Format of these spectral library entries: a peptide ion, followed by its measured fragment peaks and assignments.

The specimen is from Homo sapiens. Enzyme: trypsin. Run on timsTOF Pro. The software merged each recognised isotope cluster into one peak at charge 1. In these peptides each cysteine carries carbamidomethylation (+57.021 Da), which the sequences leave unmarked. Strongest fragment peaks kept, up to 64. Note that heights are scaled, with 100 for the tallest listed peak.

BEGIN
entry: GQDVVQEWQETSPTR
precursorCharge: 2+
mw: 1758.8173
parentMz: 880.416
#m/z (Th)  norm. int. (%)  assignment
246.152  1.2
301.111  2.4  b3
314.172  1.1  int. DVV
372.183  4.4
373.219  1.7  y3
374.216  2.5
400.182  6.5  b4
402.182  1.3
448.214  1.9
460.251  3.1  y4
471.258  2.7  a5
499.249  3.8  b5
561.299  2.6  y5
627.317  3.8  b6
630.184  1.0
657.289  1.2
689.232  1.1
690.347  3.3  y6
715.810  1.0
756.352  3.6  b7
766.384  1.2
773.329  1.8
814.698  1.1
818.406  4.4  y7
866.391  1.2
870.897  1.4
882.428  1.7
915.449  1.1
931.930  1.6
942.427  1.1  b8
970.444  1.2
983.422  1.4
1004.480  7.6  y8
1071.500  1.1
1133.518  4.2  y9
1135.545  1.2
1261.582  5.8  y10
1370.592  1.1  b12-17
1479.700  3.2
1517.601  1.1
1543.198  1.0
1558.737  1.3
1741.822  3.2
1744.807  2.9
1759.830  14.5  prec
1761.727  100.0
END
P(correct): 99%